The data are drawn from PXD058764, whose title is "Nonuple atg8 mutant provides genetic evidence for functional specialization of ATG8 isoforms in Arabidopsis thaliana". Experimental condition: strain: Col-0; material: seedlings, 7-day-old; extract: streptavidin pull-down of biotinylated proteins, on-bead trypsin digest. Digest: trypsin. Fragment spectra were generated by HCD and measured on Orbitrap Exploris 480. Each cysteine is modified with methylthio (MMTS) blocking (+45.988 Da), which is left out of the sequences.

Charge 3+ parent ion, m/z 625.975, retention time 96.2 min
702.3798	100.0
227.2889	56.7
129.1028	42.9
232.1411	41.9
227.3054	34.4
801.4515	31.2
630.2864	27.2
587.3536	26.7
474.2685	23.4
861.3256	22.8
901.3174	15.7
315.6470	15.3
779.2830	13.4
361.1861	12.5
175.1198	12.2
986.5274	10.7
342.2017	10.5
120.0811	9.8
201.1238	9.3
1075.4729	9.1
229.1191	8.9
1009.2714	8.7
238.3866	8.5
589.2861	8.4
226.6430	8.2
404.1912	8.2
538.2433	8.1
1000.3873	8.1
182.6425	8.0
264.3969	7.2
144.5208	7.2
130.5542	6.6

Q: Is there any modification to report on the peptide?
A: Yes, specifically oxidation on M4.

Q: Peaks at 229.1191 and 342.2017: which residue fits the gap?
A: It works out to 113.0826, which fits leucine or isoleucine (L/I) (residue mass 113.0841).

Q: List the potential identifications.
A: IDLM(ox)DQGTNAVDILEGR (almost certain)

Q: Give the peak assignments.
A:
y_1 175.1198
a_2 201.1238
b_2 229.1191
y_2 232.1411
b_3 342.2017
y_3 361.1861
y_4 474.2685
y_5 587.3536
y_6 702.3798
y_7 801.4515
y_9 986.5274
b_10 1075.4729

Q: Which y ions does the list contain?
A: y1, y2, y3, y4, y5, y6, y7 and y9.

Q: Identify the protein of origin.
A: Phragmoplastin DRP1B (DRP1B, Q84XF3), residues 213 to 229; number of other genes with the same peptide: 2.

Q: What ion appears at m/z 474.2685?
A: At m/z 474.2685 the ion is y_4, which denotes the last 4 residues (LEGR), charge 1+.